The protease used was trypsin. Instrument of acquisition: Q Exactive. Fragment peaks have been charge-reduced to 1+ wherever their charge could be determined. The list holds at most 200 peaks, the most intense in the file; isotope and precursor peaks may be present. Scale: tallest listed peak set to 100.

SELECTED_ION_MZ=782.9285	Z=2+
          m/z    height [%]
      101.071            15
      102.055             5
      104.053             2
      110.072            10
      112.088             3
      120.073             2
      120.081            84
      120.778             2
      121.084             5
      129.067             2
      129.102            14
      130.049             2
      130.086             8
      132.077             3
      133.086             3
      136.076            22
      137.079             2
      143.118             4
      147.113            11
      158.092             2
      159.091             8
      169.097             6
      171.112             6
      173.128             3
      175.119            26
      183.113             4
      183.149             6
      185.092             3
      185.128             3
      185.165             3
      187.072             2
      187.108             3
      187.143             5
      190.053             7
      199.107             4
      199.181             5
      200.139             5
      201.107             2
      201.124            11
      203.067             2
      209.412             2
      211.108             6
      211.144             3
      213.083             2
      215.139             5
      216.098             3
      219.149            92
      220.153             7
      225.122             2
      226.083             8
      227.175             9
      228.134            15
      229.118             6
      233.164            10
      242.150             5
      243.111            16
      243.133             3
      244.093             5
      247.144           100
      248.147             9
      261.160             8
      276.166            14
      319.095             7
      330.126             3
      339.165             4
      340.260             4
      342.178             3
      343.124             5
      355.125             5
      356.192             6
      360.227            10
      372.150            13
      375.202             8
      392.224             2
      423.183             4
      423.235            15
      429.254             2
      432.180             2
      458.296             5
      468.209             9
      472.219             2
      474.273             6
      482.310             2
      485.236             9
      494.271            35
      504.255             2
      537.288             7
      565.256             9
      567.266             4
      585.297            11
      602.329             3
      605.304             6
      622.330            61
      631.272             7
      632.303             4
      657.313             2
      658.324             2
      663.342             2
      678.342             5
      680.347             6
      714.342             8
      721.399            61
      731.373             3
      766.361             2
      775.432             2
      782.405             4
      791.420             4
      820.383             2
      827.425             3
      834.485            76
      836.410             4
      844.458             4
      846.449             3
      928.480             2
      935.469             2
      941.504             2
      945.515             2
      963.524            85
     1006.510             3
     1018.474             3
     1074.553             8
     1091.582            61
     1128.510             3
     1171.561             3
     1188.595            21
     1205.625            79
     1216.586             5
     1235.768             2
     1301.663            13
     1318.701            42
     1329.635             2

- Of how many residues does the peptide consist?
  13 amino acid residues.

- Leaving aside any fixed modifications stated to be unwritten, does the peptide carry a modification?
  No, none to report.

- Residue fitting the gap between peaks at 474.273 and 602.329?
  The step is 128.056; glutamine (Q) has residue mass 128.059 and matches it.

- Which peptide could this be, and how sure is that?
  VFLNQELVQAFTR 0.99

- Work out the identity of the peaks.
  immonium Q 101.07 | immonium E 102.06 | immonium R-17 112.09 | immonium F 120.08 | immonium F 13C 121.08 | y1-17 158.09 | y1 175.12 | int. LN-28 200.14 | int. EL-28 215.14 | a2 219.15 | a2 13C 220.15 | int. EL-18 225.12 | int. LN 228.13 | int. FL-28 233.16 | int. EL 243.13 | b2 247.14 | b2 13C 248.15 | int. FL 261.16 | y2 276.17 | int. LNQ 356.19 | b3 360.23 | int. NQE 372.15 | int. FLN 375.20 | y3 423.24 | b4 474.27 | int. LNQE 485.24 | y4 494.27 | y9-18^2 537.29 | b5-17 585.30 | b5 602.33 | y5-17 605.30 | y5 622.33 | b6-17 714.34 | y6 721.40 | b6 731.37 | b7-17 827.43 | y7 834.49 | b7 844.46 | y8-18 945.52 | y8 963.52 | y9-17 1074.55 | y9 1091.58 | y10-17 1188.60 | y10 1205.63 | y11 1318.70

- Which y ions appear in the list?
  y1, y2, y3, y4, y5, y6, y7, y8, y9, y10 and y11.

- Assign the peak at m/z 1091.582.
  The peak at m/z 1091.582 belongs to y9, i.e. the last 9 residues (QELVQAFTR), charge 1+.

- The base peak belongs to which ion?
  Ion b2 is the peak at m/z 247.144: the first 2 residues (VF), charge 1+.